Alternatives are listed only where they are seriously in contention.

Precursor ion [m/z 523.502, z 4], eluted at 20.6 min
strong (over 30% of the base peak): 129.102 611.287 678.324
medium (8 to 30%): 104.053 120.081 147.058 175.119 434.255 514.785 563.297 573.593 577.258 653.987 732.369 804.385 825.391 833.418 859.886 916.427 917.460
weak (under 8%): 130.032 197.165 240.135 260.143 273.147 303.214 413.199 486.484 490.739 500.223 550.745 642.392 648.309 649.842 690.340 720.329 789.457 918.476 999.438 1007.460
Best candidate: MKIYRPSDTC[+71.0371]FDEMKR - fairly high, 90%
Mods: propionamide on C10; Elemental formula: C89H143N25O27S3; Monoisotopic mass: 2089.9747 Da; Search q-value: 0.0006; From protein: Histidinol dehydrogenase (Amuc_1714, B2UMH6); Protein positions: 1-16; Organism: Akkermansia muciniphila
Interpreted peaks: 611.287 (y14(3+)), 678.324 (y5), 120.081 (imm F), 104.053 (imm M), 825.391 (y6), 859.886 (y13(2+)), 563.297 (y4), 175.119 (y1), 573.593 (y13(3+)), 653.987 (y15(3+)), 434.255 (y3), 916.427 (y14(2+)), 273.147 (y4-18(2+)), 413.199 (y6(2+)), 260.143 (b2), 500.223 (y7(2+)), 550.745 (y8(2+)), 303.214 (y2), 999.438 (y7), 490.739 (y15(4+))

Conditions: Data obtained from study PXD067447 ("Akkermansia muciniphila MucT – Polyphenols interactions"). Sampled organism(s): Akkermansia muciniphila ATCC BAA-835. Conditions of this sample: strain: MucT (ATCC BAA-835); material: cells; medium: basal medium; treatment: vehicle control; time: 21 h. Digestion was done with trypsin. MS instrument: Orbitrap Exploris 480 | fragmentation: HCD.